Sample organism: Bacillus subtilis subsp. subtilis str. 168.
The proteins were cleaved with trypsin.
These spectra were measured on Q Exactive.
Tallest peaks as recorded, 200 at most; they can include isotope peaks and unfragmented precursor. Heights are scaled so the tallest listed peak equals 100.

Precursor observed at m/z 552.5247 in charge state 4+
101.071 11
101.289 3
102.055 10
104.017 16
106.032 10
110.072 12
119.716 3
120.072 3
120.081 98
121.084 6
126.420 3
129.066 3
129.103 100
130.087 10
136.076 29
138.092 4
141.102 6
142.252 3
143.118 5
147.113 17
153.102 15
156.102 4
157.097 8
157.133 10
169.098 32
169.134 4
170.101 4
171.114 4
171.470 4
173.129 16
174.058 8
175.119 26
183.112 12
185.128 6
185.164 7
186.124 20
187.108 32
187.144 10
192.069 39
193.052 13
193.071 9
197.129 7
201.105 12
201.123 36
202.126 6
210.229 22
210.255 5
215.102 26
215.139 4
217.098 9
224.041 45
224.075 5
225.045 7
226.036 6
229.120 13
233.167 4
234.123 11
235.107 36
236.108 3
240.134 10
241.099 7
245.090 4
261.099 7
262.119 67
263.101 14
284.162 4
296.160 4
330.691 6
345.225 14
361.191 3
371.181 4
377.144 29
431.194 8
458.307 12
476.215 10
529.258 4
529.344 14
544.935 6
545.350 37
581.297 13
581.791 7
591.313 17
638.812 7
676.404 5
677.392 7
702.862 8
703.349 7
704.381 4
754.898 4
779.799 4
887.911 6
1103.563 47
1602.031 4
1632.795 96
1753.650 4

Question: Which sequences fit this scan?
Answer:
1. VDFNVPMKDGEVTDDTRIR, probability 99%

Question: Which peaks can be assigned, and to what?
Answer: {"102.055": "E immonium", "120.081": "F immonium", "121.084": "F immonium M+1", "175.119": "y1", "187.108": "a2", "215.102": "b2", "330.691": "y5 2+", "377.144": "internal DFN", "476.215": "b4", "544.935": "y14 3+", "545.350": "y4", "581.297": "y10 2+", "638.812": "y11 2+", "702.862": "y12 2+", "703.349": "y18 3+", "1632.795": "y14"}

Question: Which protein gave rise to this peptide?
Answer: Phosphoglycerate kinase (pgk, P40924), residues 20 to 38.

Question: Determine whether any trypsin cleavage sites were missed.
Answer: It contains 2, located after K8 and R17.

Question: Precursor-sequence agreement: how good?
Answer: From the calculated m/z, 552.5245, an error of +0.4 ppm follows.